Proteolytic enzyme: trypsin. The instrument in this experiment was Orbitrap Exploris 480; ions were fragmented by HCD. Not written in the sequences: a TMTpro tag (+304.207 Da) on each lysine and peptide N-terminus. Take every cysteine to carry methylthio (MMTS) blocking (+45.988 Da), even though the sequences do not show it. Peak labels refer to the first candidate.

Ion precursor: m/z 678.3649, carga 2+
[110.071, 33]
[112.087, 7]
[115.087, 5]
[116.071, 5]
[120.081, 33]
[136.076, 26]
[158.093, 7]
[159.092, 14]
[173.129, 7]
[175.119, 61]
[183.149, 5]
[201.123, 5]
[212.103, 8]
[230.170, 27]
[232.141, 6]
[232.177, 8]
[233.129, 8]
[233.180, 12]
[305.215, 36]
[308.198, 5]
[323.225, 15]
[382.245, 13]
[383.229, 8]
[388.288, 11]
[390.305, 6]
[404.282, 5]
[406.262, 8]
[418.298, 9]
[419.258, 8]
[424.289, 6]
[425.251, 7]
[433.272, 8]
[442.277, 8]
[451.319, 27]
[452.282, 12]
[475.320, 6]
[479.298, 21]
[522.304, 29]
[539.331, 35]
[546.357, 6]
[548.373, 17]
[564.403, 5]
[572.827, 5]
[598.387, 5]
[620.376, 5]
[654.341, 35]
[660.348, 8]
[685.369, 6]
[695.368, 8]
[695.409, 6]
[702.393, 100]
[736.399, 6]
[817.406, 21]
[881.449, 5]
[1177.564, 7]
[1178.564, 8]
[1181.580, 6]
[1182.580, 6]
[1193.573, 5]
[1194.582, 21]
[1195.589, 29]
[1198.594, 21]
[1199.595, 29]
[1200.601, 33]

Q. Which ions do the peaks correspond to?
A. 175.119 y1, 232.141 y2, 442.277 y4, 539.331 y5, 702.393 y6, 452.282 b1, 654.341 b3, 817.406 b4, 158.093 y1-17, 425.251 y4-17, 522.304 y5-17, 685.369 y6-17, 424.289 a1, 308.198 int(PPL), 112.087 imm(R-17), 120.081 imm(F), 136.076 imm(Y), 305.215 whole tag

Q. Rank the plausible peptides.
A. {"FSDYPPLGR": 0.99}